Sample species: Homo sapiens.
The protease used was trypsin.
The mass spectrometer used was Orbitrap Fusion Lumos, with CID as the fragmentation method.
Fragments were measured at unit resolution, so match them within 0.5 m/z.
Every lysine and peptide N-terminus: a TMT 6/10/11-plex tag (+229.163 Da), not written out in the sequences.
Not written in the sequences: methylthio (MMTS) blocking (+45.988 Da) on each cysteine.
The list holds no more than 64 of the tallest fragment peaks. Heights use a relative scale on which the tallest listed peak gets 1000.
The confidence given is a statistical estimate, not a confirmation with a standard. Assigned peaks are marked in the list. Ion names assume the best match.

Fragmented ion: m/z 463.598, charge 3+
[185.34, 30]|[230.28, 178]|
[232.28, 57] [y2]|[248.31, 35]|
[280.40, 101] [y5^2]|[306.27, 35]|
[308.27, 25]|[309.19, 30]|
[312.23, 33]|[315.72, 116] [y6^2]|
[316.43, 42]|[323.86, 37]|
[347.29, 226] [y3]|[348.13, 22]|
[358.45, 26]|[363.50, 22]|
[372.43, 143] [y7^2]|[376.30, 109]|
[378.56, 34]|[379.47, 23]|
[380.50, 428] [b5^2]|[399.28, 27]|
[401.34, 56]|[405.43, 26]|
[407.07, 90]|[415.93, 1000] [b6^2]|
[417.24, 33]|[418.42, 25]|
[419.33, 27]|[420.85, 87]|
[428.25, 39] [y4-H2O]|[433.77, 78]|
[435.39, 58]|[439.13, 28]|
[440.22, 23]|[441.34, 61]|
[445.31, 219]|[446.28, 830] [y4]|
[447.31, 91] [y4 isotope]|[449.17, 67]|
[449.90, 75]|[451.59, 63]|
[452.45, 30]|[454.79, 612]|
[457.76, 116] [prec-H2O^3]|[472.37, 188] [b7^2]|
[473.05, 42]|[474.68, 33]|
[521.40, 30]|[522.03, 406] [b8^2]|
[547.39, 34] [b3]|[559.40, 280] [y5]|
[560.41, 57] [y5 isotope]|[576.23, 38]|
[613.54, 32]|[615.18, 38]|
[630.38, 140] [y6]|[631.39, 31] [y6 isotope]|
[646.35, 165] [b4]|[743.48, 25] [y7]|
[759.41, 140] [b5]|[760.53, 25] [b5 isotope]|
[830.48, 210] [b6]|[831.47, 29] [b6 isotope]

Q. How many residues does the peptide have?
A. 11 residues.

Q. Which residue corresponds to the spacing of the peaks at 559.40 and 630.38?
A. The gap amounts to 70.98; the matching residue is alanine (A) at residue mass 71.04.

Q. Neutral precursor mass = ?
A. Taking the proton mass 1.00728 off the m/z and then multiplying by 3 gives 1387.772 Da.

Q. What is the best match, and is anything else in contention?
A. EGMVIALVDGR, firm

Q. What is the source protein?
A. Prolyl endopeptidase FAP (FAP, Q12884), residues 565 to 575.

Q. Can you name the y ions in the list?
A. y2, y3, y4, y5, y6 and y7.

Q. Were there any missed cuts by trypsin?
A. No, none.

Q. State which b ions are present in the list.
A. b3, b4, b5, b6, b7 and b8.